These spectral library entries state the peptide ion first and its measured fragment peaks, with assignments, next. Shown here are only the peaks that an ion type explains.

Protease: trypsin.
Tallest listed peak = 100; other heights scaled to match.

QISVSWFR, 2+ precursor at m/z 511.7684
322.188 / 15 = y2
491.236 / 27 = y3-NH3
502.768 / 33 = p-H2O^2
508.268 / 17 = y3
595.306 / 50 = y4
781.389 / 100 = y6
Confidence in the match: 0.98

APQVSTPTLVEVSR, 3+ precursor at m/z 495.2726
245.118 / 13 = y2-NH3
262.146 / 12 = y2
279.138 / 5 = b3-H2O
297.149 / 21 = b3
325.182 / 14 = PQV internal
342.201 / 6 = LVE internal
344.185 / 12 = y3-NH3
361.215 / 50 = y3
368.222 / 9 = a4
396.218 / 20 = b4
472.244 / 11 = y4-H2O
473.234 / 7 = y4-NH3
483.252 / 11 = b5
490.259 / 100 = y4
513.260 / 6 = PQVST internal
566.290 / 27 = b6-H2O
584.295 / 19 = b6
589.324 / 67 = y5
702.413 / 24 = y6
764.393 / 12 = b8-H2O
803.456 / 9 = y7
Confidence in the match: 0.99